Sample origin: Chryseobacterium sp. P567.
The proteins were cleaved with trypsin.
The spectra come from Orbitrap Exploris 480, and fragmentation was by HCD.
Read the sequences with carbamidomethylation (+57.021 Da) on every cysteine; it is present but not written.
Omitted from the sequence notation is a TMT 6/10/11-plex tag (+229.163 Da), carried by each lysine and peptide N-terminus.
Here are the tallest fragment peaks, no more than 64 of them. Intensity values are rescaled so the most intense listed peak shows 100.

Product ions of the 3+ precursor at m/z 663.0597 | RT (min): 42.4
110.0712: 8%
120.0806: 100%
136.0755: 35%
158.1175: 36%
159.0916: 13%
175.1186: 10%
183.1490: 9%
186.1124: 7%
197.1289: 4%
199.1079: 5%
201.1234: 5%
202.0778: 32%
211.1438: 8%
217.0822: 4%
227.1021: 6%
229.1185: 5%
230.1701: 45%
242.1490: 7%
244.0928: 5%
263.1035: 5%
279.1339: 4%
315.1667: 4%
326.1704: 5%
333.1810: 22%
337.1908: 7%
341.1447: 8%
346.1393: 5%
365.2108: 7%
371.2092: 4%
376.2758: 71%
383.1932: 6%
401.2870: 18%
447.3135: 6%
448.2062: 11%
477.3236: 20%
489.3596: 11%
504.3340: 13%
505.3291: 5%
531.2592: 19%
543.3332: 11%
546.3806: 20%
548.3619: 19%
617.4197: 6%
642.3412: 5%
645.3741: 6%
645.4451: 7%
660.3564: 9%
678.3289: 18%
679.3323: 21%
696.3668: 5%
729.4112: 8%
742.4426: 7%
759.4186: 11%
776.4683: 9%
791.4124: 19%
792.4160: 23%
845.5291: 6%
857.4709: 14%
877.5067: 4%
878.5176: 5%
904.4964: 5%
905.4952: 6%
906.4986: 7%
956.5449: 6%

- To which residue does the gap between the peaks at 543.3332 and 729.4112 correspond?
  The residue matching the gap of 186.0780 is tryptophan (W), residue mass 186.0793.

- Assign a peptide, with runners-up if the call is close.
  * AEIWQVVEGTVGIK (prob. 99%)

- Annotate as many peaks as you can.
    159.0916 imm W
  230.1701 intact tag
  376.2758 y1
  489.3596 y2
  543.3332 b3
  546.3806 y3
  645.4451 y4
  729.4112 b4
  857.4709 b5
  956.5449 b6

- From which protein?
  Phosphoheptose isomerase (AOB46_08245, A0A0N1KT00, Chryseobacterium indologenes), residues 87 to 100 (shared; other genes: 2).